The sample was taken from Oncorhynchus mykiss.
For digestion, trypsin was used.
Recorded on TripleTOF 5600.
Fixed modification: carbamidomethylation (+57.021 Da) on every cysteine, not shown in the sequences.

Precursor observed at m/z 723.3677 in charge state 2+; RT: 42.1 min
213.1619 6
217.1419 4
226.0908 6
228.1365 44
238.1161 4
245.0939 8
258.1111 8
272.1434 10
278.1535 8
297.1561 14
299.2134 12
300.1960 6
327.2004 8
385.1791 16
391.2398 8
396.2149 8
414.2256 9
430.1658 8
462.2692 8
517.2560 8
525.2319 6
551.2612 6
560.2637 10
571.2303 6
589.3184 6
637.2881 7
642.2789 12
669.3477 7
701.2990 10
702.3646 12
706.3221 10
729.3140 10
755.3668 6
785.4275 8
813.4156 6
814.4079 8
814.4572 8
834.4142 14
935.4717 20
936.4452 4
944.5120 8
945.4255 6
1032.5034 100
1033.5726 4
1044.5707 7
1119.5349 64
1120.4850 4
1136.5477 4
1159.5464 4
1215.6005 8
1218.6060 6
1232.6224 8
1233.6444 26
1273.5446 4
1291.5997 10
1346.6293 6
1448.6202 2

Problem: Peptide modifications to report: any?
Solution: No, none.

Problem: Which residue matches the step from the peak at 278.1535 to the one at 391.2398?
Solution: Difference 113.0863, in line with leucine or isoleucine (L/I) (residue mass 113.0841).

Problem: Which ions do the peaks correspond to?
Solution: 228.1365: b3; 278.1535: y2; 327.2004: b4; 391.2398: y3; 462.2692: y4; 551.2612: y11-H2O++; 560.2637: y11++; 669.3477: b8; 834.4142: y8; 1032.5034: y10; 1119.5349: y11; 1218.6060: y12

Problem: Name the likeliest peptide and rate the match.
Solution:
1) VGAVSPTGEGEAIMK [confident]

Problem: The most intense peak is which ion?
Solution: The m/z 1032.5034 peak is y10, meaning the last 10 residues (PTGEGEAIMK), charge 1+.

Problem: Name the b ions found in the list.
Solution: b3, b4 and b8.

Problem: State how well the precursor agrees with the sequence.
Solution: Error -1.6 ppm vs. calculated m/z 723.3689.

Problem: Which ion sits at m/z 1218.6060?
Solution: m/z 1218.6060, ion y12, the last 12 residues (VSPTGEGEAIMK), charge 1+.